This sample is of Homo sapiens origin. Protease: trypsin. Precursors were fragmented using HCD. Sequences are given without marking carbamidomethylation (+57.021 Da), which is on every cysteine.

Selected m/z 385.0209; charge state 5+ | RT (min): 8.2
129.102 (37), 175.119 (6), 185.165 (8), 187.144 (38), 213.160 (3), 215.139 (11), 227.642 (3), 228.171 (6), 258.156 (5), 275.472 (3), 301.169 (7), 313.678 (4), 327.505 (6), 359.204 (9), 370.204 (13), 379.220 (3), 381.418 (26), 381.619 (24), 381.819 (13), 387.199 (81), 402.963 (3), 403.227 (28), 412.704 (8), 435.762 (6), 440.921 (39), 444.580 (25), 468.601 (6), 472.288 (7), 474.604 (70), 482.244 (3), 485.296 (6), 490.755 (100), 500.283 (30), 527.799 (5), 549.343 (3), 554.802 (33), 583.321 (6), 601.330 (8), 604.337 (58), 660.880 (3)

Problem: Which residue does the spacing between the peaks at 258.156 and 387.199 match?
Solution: That is a gap of 129.043, so it matches glutamate (E) (residue mass 129.043).

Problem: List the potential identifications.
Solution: RTEITIVKPQESAHRR (0.99)

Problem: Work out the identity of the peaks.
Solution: y1 = 175.119 | int. IV-CO = 185.165 | int. IT-CO = 187.144 | int. IV = 213.160 | int. IT = 215.139 | int. VK = 228.171 | b2 = 258.156 | b5++ = 301.169 | y5++ = 313.678 | y8+++ = 327.505 | a3 = 359.204 | y9+++ = 370.204 | prec-H2O^5 = 381.418 | prec-NH3^5 = 381.619 | prec-NH3^5 iso1 = 381.819 | b3 = 387.199 | y10+++ = 403.227 | y11+++ = 440.921 | a4 = 472.288 | y12+++ = 474.604 | y8-NH3++ = 482.244 | y8++ = 490.755 | b4 = 500.283 | y9++ = 554.802 | b5-H2O = 583.321 | b5 = 601.330 | y10++ = 604.337 | y11++ = 660.880